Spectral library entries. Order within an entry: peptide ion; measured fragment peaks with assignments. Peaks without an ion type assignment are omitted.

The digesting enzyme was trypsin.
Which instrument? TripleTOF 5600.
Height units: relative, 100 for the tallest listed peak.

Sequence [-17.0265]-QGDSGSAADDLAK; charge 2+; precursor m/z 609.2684
218.153 18 y2
331.230 36 y3
410.127 50 b5-H2O
446.263 47 y4
497.158 39 b6-H2O
515.164 19 b6
561.295 40 y5
568.197 44 b7-H2O
632.324 100 y6
703.362 64 y7
790.393 64 y8
829.390 21 y9-H2O
847.425 35 y9
Probability: 99%